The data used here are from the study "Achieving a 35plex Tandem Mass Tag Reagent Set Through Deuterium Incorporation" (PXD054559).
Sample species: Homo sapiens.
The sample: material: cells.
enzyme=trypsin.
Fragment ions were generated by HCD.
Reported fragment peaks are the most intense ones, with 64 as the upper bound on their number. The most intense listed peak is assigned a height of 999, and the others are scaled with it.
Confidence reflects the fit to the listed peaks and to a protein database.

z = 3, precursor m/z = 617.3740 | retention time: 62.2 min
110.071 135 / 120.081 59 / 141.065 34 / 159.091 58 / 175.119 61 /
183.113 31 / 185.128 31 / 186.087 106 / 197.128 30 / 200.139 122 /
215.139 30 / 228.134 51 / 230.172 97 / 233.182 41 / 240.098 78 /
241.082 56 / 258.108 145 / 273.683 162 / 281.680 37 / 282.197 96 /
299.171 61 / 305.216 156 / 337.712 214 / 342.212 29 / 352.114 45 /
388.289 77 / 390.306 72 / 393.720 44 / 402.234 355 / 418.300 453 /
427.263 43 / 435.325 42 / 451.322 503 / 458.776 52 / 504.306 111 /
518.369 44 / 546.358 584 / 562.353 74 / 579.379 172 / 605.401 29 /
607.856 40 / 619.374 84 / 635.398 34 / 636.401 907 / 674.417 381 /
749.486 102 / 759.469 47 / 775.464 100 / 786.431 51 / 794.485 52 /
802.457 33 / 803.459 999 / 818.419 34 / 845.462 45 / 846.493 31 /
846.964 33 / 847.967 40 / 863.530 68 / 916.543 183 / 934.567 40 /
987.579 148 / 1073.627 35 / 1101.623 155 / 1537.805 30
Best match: (+304.21)-LQQELANIGQK(+304.21) (99%)
Chemical formula: C69[13C]14H142N18[15N]4O24; Share of listed intensity explained: 71%; Backbone bonds with an ion: 10 of 10; Protein match: A-kinase anchor protein 9 (AKAP9, Q99996); Order not fixed by the main ion series: none
Assigned peaks: 803.46 b4 | 636.40 y3 | 546.36 b2 | 451.32 y1 | 418.30 b1 | 674.42 b3 | 916.54 b5 | 579.38 y2 | 305.22 whole tag | 1101.62 b7 | 987.58 b6 | 258.11 internal QE | 200.14 internal NI-CO | 186.09 internal AN | 749.49 y4 | 775.46 a4 | 619.37 y3-NH3 | 240.10 internal QE-H2O | 562.35 y2-NH3 | 390.31 a1 | 863.53 y5 | 299.17 internal LAN | 228.13 internal NI | 786.43 b4-NH3 | 934.57 y6 | 281.68 y2-NH3++ | 1073.63 a7 | 185.13 internal LA